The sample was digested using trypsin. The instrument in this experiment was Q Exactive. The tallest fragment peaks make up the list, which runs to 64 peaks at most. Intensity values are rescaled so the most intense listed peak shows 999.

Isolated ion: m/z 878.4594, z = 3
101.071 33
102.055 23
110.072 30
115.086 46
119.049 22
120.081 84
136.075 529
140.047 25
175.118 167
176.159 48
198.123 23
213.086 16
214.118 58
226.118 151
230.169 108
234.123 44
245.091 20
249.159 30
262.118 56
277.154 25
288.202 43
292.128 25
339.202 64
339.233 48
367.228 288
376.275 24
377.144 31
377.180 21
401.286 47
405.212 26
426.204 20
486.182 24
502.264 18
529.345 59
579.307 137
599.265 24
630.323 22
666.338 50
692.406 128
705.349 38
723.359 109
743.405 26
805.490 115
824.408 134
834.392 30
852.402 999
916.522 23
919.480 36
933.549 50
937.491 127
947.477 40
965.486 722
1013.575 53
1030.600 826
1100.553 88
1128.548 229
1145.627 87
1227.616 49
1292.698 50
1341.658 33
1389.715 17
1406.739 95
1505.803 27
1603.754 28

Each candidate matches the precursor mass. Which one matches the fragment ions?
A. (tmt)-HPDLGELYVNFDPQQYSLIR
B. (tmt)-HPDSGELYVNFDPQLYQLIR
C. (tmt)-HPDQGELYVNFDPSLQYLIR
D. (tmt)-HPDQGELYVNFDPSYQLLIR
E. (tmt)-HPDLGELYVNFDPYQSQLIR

It's B: (tmt)-HPDSGELYVNFDPQLYQLIR. Matched ions (b and y): 6 for A, 22 for B, 7 for C, 6 for D and 7 for E.

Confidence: 99%
Peaks accounted for: 175.118 -> y1; 288.202 -> y2; 401.286 -> y3; 529.345 -> y4; 692.406 -> y5; 805.490 -> y6; 933.549 -> y7; 1030.600 -> y8; 1145.627 -> y9; 1292.698 -> y10; 1406.739 -> y11; 1505.803 -> y12; 367.228 -> b1; 579.307 -> b3; 666.338 -> b4; 723.359 -> b5; 852.402 -> b6; 965.486 -> b7; 1128.548 -> b8; 1227.616 -> b9; 1341.658 -> b10; 1603.754 -> b12; 916.522 -> y7-NH3; 1013.575 -> y8-NH3; 1389.715 -> y11-NH3; 705.349 -> b5-H2O; 834.392 -> b6-H2O; 947.477 -> b7-H2O; 339.233 -> a1; 824.408 -> a6; 937.491 -> a7; 1100.553 -> a8; 198.123 -> int. PQ-CO; 213.086 -> int. PD; 214.118 -> int. VN; 226.118 -> int. PQ; 234.123 -> int. NF-CO; 249.159 -> int. LY-CO; 262.118 -> int. NF; 277.154 -> int. LY; 292.128 -> int. YQ; 339.202 -> int. PQL; 377.144 -> int. NFD; 377.180 -> int. YVN; 405.212 -> int. QLY; 486.182 -> int. PDSGE; 502.264 -> int. PQLY; 599.265 -> int. PDSGEL; 630.323 -> int. PQLYQ; 743.405 -> int. PQLYQL; 101.071 -> imm. Q; 102.055 -> imm. E; 110.072 -> imm. H; 120.081 -> imm. F; 136.075 -> imm. Y; 230.169 -> intact tag